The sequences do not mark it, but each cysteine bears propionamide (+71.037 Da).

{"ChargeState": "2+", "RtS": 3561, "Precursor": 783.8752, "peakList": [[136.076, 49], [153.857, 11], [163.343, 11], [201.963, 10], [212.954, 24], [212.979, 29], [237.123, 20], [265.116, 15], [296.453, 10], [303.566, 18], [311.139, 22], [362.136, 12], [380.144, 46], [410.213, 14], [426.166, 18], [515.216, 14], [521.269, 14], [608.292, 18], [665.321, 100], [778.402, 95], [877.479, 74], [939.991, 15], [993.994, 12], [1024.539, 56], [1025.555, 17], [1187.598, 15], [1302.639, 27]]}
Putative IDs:
- YTDYFVIGSGTSTR (confidence 99%)
PTMs: none; Intensity explained: 76%; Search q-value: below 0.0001; Source protein: Mitochondrial assembly of ribosomal large subunit protein 1 (MALSU1, A0AAF6DM18); Position in protein: 120-133; Measured neutral mass: 1565.736 Da
Explained peaks: {"665.321": "y7", "778.402": "y8", "877.479": "y9", "1024.539": "y10", "136.076": "imm. Y", "380.144": "b3", "1302.639": "y12", "311.139": "int. YF", "237.123": "a2", "608.292": "y6", "426.166": "int. DYF", "1187.598": "y11", "265.116": "b2", "521.269": "y5", "362.136": "b3-H2O"}

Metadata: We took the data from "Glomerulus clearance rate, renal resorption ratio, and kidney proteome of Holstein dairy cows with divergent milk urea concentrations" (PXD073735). Taxonomy: Bos taurus. Sample conditions: strain: German Holstein; material: kidney cortex and medulla; medium: total mixed ration, 15% crude protein. The digesting enzyme was trypsin. Which instrument? Q Exactive HF.